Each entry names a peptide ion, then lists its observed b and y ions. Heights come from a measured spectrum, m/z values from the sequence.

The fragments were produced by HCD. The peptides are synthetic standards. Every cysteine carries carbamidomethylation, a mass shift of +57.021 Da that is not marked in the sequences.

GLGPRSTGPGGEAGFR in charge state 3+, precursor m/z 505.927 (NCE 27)
> (171.113 | 87) <b2>
> (175.119 | 23) <y1>
> (190.108 | 1) <y3^2>
> (225.627 | 6) <y4^2>
> (228.134 | 21) <b3>
> (318.659 | 9) <y6^2>
> (322.187 | 14) <y2>
> (335.188 | 3) <b7^2>
> (363.698 | 11) <b8^2>
> (379.209 | 131) <y3>
> (395.696 | 341) <y8^2>
> (412.225 | 23) <b9^2>
> (424.206 | 60) <y9^2>
> (440.735 | 33) <b10^2>
> (450.246 | 251) <y4>
> (469.246 | 34) <b11^2>
> (474.730 | 3) <y10^2>
> (481.288 | 4) <b5>
> (533.767 | 49) <b12^2>
> (568.320 | 6) <b6>
> (569.286 | 13) <b13^2>
> (579.289 | 75) <y5>
> (596.297 | 6) <y12^2>
> (597.797 | 2) <b14^2>
> (636.310 | 154) <y6>
> (644.823 | 148) <y13^2>
> (669.368 | 65) <b7>
> (673.334 | 999) <y14^2>
> (693.331 | 303) <y7>
> (726.389 | 338) <b8>
> (729.876 | 2) <y15^2>
> (790.384 | 41) <y8>
> (847.406 | 16) <y9>
> (880.464 | 34) <b10>
> (937.485 | 32) <b11>
> (948.453 | 2) <y10>
> (1035.485 | 3) <y11>
> (1066.528 | 10) <b12>

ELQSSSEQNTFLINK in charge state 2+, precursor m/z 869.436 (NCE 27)
> (147.113 | 120) <y1>
> (243.134 | 128) <b2>
> (261.156 | 999) <y2>
> (371.193 | 240) <b3>
> (374.240 | 544) <y3>
> (458.225 | 103) <b4>
> (487.324 | 470) <y4>
> (545.257 | 36) <b5>
> (632.289 | 16) <b6>
> (634.392 | 238) <y5>
> (684.344 | 32) <y12^2>
> (735.440 | 134) <y6>
> (748.373 | 293) <y13^2>
> (761.331 | 32) <b7>
> (804.915 | 34) <y14^2>
> (849.483 | 258) <y7>
> (889.390 | 47) <b8>
> (977.541 | 291) <y8>
> (1104.480 | 59) <b10>
> (1106.584 | 297) <y9>
> (1193.616 | 570) <y10>
> (1251.549 | 54) <b11>
> (1280.648 | 470) <y11>
> (1364.633 | 60) <b12>
> (1367.680 | 827) <y12>
> (1477.717 | 64) <b13>
> (1495.739 | 106) <y13>

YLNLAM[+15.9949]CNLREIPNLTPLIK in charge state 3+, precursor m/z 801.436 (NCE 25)
> (147.113 | 26) <y1>
> (260.197 | 19) <y2>
> (277.155 | 362) <b2>
> (391.198 | 492) <b3>
> (448.284 | 265) <y8^2>
> (470.334 | 131) <y4>
> (504.282 | 125) <b4>
> (504.826 | 8) <y9^2>
> (571.381 | 36) <y5>
> (575.319 | 65) <b5>
> (633.310 | 50) <b10^2>
> (647.398 | 45) <y11^2>
> (684.465 | 20) <y6>
> (697.831 | 499) <b11^2>
> (703.940 | 27) <y12^2>
> (722.354 | 25) <b6>
> (754.373 | 259) <b12^2>
> (760.962 | 40) <y13^2>
> (798.508 | 37) <y7>
> (802.900 | 6) <b13^2>
> (840.977 | 131) <y14^2>
> (895.561 | 899) <y8>
> (914.495 | 397) <y15^2>
> (916.463 | 9) <b15^2>
> (950.013 | 890) <y16^2>
> (966.987 | 17) <b16^2>
> (1006.555 | 346) <y17^2>
> (1008.645 | 15) <y9>
> (1063.577 | 999) <y18^2>
> (1072.056 | 6) <b18^2>
> (1109.512 | 15) <b9>
> (1120.119 | 56) <y19^2>
> (1128.598 | 10) <b19^2>
> (1137.688 | 12) <y10>
> (1394.656 | 23) <b11>
> (1507.740 | 59) <b12>

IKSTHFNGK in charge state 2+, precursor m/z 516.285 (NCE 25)
> (147.113 | 413) <y1>
> (242.186 | 559) <b2>
> (329.218 | 232) <b3>
> (395.696 | 327) <y7^2>
> (443.233 | 144) <b8^2>
> (459.743 | 175) <y8^2>
> (703.352 | 612) <y6>
> (790.384 | 999) <y7>
> (885.458 | 968) <b8>
> (918.479 | 81) <y8>

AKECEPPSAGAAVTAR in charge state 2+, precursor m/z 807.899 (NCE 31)
> (175.119 | 27) <y1>
> (200.139 | 123) <b2>
> (329.182 | 78) <b3>
> (347.204 | 41) <y3>
> (450.749 | 27) <y10^2>
> (489.213 | 45) <b4>
> (499.275 | 243) <y11^2>
> (517.309 | 15) <y5>
> (588.346 | 16) <y6>
> (618.255 | 197) <b5>
> (645.368 | 97) <y7>
> (715.308 | 32) <b6>
> (716.405 | 42) <y8>
> (772.380 | 58) <y15^2>
> (803.437 | 42) <y9>
> (900.490 | 185) <y10>
> (997.543 | 999) <y11>
> (1126.585 | 90) <y12>
> (1286.616 | 114) <y13>
> (1415.658 | 97) <y14>

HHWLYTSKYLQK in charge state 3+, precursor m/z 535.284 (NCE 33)
> (138.066 | 35) <b2^2>
> (147.113 | 483) <y1>
> (231.106 | 69) <b3^2>
> (275.125 | 999) <b2>
> (275.171 | 146) <y2>
> (276.163 | 19) <y4^2>
> (287.648 | 119) <b4^2>
> (340.211 | 66) <y5^2>
> (369.180 | 91) <b5^2>
> (383.727 | 95) <y6^2>
> (388.255 | 163) <y3>
> (419.703 | 84) <b6^2>
> (434.250 | 192) <y7^2>
> (461.204 | 477) <b3>
> (515.782 | 111) <y8^2>
> (527.267 | 34) <b8^2>
> (551.319 | 451) <y4>
> (572.324 | 57) <y9^2>
> (574.288 | 908) <b4>
> (608.799 | 104) <b9^2>
> (665.364 | 198) <y10^2>
> (679.414 | 193) <y5>
> (729.370 | 37) <b11^2>
> (733.893 | 255) <y11^2>
> (737.352 | 301) <b5>
> (766.446 | 389) <y6>
> (838.399 | 83) <b6>
> (867.493 | 415) <y7>
> (925.432 | 71) <b7>
> (1030.557 | 266) <y8>
> (1053.526 | 41) <b8>
> (1143.641 | 99) <y9>
> (1329.720 | 23) <y10>

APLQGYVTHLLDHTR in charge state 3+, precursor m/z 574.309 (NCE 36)
> (169.097 | 522) <b2>
> (175.119 | 297) <y1>
> (276.167 | 98) <y2>
> (282.181 | 115) <b3>
> (377.714 | 31) <y6^2>
> (410.240 | 42) <b4>
> (413.226 | 999) <y3>
> (446.243 | 243) <y7^2>
> (496.767 | 251) <y8^2>
> (528.253 | 375) <y4>
> (546.301 | 119) <y9^2>
> (627.833 | 129) <y10^2>
> (641.337 | 858) <y5>
> (656.344 | 449) <y11^2>
> (720.373 | 274) <y12^2>
> (754.421 | 764) <y6>
> (776.915 | 248) <y13^2>
> (825.442 | 32) <y14^2>
> (891.480 | 485) <y7>
> (992.527 | 665) <y8>
> (1091.596 | 233) <y9>
> (1311.680 | 153) <y11>